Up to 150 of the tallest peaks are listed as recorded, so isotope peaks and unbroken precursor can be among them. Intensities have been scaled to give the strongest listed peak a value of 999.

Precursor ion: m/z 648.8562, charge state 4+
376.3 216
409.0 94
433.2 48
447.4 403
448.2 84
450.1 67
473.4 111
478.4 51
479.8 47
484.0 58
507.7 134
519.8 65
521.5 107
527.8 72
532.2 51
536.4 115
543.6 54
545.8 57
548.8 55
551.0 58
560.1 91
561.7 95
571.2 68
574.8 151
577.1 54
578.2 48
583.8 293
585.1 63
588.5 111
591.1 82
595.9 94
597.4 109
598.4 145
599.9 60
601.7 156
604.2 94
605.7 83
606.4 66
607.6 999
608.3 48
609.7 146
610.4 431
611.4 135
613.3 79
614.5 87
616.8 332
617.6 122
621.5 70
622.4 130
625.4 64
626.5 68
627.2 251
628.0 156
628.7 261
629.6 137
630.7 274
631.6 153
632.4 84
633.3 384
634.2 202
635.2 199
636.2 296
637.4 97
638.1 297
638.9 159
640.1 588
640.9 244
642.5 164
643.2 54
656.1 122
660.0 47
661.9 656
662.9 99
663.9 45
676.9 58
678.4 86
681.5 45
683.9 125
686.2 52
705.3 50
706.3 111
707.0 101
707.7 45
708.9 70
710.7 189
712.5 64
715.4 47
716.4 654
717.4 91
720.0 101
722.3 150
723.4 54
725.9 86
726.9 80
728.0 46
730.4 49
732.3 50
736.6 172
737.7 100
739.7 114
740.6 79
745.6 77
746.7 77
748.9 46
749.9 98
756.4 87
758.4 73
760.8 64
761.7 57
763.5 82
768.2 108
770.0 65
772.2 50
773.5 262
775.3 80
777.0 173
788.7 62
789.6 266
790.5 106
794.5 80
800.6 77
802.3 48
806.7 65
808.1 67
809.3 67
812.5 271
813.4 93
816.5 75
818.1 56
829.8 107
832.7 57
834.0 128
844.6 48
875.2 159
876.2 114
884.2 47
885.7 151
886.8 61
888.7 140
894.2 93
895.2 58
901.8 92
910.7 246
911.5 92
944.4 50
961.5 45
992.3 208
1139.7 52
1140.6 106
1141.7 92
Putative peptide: [TMT6plex]-REAETFK[TMT6plex]EQGNAYYAK[TMT6plex] [98%]
PTMs: a TMT 6/10/11-plex tag on the N-terminus, a TMT 6/10/11-plex tag on K7 and a TMT 6/10/11-plex tag on K16 | Molecular formula: C108[13C]12H185N26[15N]3O34 | Calculated monoisotopic mass: 2591.3952 Da | Error: +0.2 ppm | Matched intensity: 26% | Bonds covered: 8 of 15 | Protein's organism: Homo sapiens
Ions assigned: 607.6 (b12^3); 661.9 (b13^3); 716.4 (b14^3 or b8-H2O^2); 610.4 (y3); 447.4 (y2); 789.6 (b9^2); 773.5 (y4); 910.7 (b12^2); 376.3 (y1); 992.3 (b13^2); 875.2 (b11^2); 611.4 (y3+i); 409.0 (b5^2); 448.2 (y2+i); 816.5 (b5); 844.6 (y5); 715.4 (b4)

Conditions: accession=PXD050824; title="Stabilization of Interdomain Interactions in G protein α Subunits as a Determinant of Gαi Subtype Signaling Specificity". Organism of origin: Homo sapiens. Protease: trypsin. Spectra were acquired by CID fragmentation; the instrument was Orbitrap Fusion. Fragment masses are of low resolution, good to about 0.5 m/z.